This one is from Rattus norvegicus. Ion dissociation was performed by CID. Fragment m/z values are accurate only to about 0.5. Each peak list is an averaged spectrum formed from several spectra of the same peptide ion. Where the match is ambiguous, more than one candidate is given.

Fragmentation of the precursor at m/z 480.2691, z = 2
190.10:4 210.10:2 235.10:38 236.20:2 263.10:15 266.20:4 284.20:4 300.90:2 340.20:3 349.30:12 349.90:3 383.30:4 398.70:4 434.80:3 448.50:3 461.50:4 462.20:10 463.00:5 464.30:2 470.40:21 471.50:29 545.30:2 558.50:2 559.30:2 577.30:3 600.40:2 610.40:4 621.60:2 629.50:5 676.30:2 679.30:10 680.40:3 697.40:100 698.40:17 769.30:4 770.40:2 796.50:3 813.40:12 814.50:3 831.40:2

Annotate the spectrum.
- 284.20: y2
- 383.30: y3
- 610.40: y5
- 697.40: y6
- 349.30: y6 2+
- 263.10: b2
- 577.30: b5
- 676.30: b6
- 813.40: b7
- 266.20: y2-H2O
- 559.30: b5-H2O
- 235.10: a2
- 471.50: precursor-H2O 2+
- 698.40: y6 13C
- 814.50: b7 13C

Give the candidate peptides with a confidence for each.
YVSQVVHK - 0.99

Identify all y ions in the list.
y2, y3, y5 and y6.